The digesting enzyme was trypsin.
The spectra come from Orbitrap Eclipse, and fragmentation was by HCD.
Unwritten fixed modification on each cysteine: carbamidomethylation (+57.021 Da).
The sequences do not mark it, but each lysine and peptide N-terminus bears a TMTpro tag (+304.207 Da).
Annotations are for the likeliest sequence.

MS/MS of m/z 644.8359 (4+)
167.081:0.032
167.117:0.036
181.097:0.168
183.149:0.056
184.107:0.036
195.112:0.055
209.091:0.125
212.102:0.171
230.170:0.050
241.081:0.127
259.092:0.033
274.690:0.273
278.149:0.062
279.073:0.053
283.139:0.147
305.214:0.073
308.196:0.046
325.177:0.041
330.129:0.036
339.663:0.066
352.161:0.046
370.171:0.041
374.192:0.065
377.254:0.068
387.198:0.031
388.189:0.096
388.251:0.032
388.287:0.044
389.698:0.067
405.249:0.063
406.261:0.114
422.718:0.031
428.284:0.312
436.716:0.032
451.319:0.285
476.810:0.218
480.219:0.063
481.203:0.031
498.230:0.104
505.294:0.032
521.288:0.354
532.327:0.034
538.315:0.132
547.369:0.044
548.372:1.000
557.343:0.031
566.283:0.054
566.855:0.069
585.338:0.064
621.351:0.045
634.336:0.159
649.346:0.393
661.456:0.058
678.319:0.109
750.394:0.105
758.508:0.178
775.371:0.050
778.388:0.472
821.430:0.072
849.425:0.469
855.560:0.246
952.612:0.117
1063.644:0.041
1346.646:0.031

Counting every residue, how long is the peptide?
The peptide has 18 residues.

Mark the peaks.
548.37,y2+
778.39,b4+
849.43,b5+
649.35,b3+
521.29,b2+
428.28,y5++
451.32,y1+
274.69,y2++
855.56,y5+
476.81,y6++
758.51,y4+
212.10,int(PN)
283.14,int(APN)
952.61,y6+
406.26,b1+
750.39,y11-NH3++
498.23,int(PNASQ)
305.21,cleaved tag
821.43,a5+
566.86,y8-H3PO4++
405.25,int(PPPL)
661.46,y3+
195.11,int(PP)
279.07,int(PT(ph))
308.20,int(PPL)
621.35,a3+
370.17,int(PNAS)
167.12,int(PP-CO)
184.11,int(PN-CO)
1346.65,b10+

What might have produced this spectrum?
TDQEAPNASQPT(ph)PPPLPK [0.98]

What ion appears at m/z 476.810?
Ion y6++ is the peak at m/z 476.810: the last 6 residues (PPPLPK), charge 2+.